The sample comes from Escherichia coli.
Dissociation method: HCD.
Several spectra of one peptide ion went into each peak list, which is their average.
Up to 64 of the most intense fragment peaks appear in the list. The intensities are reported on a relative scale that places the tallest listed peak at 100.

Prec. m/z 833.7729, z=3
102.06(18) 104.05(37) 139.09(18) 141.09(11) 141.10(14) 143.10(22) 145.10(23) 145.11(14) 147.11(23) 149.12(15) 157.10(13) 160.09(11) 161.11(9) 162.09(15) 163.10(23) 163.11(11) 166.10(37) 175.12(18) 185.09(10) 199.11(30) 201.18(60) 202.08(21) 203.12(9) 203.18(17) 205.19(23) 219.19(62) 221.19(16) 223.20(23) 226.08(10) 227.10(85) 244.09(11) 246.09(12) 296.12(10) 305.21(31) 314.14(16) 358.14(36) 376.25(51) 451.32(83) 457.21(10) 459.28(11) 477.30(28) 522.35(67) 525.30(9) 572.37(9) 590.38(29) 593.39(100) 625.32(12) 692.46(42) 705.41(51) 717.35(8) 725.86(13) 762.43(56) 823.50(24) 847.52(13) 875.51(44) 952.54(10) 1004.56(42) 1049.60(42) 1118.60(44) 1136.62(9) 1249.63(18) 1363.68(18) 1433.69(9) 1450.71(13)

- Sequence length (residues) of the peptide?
  It has 18 residues.

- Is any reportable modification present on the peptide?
  Yes. To be listed: an iTRAQ 8-plex tag on the N-terminus and an iTRAQ 8-plex tag on K18.

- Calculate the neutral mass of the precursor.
  (m/z − 1.00728) × 3 = 2498.297 Da.

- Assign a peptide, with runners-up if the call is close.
  - [+304.2054]-ATIDGLENMNSPEMVAAK[+304.2054] 0.99

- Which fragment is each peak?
  Imm-E at 102.06; Imm-M at 104.05; int SP-CO at 157.10; int SP at 185.09; int PE-CO at 199.11; int NS at 202.08; int EN-H2O at 226.08; int PE at 227.10; int EN at 244.09; int NM at 246.09; int SPE-H2O at 296.12; tag ion at 305.21; int SPE at 314.14; int PEM at 358.14; b1+ at 376.25; y1+ at 451.32; int PEMV at 457.21; b2-H2O+ at 459.28; b2+ at 477.30; y2+ at 522.35; y7++ at 525.30; b3-H2O+ at 572.37; b3+ at 590.38; y3+ at 593.39; y4+ at 692.46; b4+ at 705.41; b5+ at 762.43; y5+ at 823.50; a6+ at 847.52; b6+ at 875.51; y6+ at 952.54; b7+ at 1004.56; y7+ at 1049.60; b8+ at 1118.60; y8+ at 1136.62; b9+ at 1249.63; b10+ at 1363.68; b11-NH3+ at 1433.69; b11+ at 1450.71